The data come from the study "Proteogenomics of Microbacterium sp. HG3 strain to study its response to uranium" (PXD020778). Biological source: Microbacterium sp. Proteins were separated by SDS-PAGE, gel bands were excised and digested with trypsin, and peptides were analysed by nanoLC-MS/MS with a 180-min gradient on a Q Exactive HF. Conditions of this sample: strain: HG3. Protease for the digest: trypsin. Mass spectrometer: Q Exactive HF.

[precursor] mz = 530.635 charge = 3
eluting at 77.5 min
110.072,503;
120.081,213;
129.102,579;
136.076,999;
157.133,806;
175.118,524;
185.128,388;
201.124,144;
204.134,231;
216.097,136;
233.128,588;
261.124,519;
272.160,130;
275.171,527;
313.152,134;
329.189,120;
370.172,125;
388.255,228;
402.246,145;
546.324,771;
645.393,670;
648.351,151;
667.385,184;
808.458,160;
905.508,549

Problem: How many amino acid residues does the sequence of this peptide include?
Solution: It contains 16 residues.

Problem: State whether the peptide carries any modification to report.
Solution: No modifications to list.

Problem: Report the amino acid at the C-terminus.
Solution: K = lysine.

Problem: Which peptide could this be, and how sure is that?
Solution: ALTNATLPYVSAIAGK
Match confidence: firm
Other candidates: none

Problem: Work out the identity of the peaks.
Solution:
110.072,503 [?];
120.081,213 [?];
129.102,579 [y1-H2O+];
136.076,999 [immonium Y];
157.133,806 [a2+];
175.118,524 [?];
185.128,388 [b2+];
201.124,144 [?];
204.134,231 [y2+];
216.097,136 [int TN];
233.128,588 [int PY-CO];
261.124,519 [int PY];
272.160,130 [int SAI];
275.171,527 [y3+];
313.152,134 [?];
329.189,120 [?];
370.172,125 [?];
388.255,228 [y4+];
402.246,145 [?];
546.324,771 [y6+];
645.393,670 [y7+];
648.351,151 [?];
667.385,184 [?];
808.458,160 [y8+];
905.508,549 [y9+]